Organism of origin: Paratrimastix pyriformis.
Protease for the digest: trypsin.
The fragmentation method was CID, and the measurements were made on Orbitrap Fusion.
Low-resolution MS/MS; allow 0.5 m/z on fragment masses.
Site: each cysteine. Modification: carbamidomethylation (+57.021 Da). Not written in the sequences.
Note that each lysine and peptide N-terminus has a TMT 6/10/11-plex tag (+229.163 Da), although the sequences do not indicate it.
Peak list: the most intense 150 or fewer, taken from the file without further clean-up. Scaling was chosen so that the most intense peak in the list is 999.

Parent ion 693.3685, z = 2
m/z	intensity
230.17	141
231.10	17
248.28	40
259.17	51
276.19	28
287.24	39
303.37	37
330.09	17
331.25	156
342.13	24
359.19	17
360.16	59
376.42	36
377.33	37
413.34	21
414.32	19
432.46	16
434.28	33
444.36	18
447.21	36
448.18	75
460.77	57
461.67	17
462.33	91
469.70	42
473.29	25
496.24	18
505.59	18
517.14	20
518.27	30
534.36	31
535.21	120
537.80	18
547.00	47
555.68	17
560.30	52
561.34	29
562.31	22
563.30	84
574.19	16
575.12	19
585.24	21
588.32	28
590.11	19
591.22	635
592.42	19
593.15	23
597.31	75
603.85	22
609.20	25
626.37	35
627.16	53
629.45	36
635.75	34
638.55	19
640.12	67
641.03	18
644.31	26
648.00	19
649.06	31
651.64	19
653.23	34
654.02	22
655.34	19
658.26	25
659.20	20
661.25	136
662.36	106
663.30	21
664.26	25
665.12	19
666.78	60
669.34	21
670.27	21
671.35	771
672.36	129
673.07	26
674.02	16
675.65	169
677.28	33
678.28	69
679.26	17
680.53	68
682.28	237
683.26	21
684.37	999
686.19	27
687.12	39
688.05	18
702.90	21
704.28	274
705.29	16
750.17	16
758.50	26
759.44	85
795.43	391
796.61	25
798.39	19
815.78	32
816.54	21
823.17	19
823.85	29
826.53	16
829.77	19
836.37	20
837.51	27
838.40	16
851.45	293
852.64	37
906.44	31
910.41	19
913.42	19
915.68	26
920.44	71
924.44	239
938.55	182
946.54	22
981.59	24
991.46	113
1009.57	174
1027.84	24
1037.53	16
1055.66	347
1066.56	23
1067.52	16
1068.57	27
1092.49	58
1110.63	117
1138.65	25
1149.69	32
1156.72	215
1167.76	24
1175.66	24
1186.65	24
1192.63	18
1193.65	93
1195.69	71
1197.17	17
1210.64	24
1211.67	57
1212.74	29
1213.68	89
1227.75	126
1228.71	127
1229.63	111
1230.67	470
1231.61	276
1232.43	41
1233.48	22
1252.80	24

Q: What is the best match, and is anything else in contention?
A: TMEIFSATTR, 0.99

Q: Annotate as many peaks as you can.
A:
276.19  y2
377.33  y3
448.18  y4
535.21  y5
682.28  y6
795.43  y7
924.44  y8
1055.66  y9
331.25  b1
462.33  b2
591.22  b3
704.28  b4
851.45  b5
938.55  b6
1009.57  b7
1110.63  b8
1211.67  b9
360.16  y3-NH3
518.27  y5-NH3
906.44  y8-H2O
920.44  b6-H2O
991.46  b7-H2O
1092.49  b8-H2O
1193.65  b9-H2O
434.28  a2
563.30  a3
684.37  precursor-H2O++
592.42  b3 M+1
683.26  y6 M+1
705.29  b4 M+1
796.61  y7 M+1
852.64  b5 M+1
1212.74  b9 M+1

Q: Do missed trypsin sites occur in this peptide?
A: Count: 0.

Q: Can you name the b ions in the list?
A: b1, b2, b3, b4, b5, b6, b7, b8 and b9.

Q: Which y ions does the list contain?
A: y2, y3, y4, y5, y6, y7, y8 and y9.

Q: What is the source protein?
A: Replication factor C subunit 2 (PAPYR_4959, A0ABQ8UL48), residues 1893 to 1902.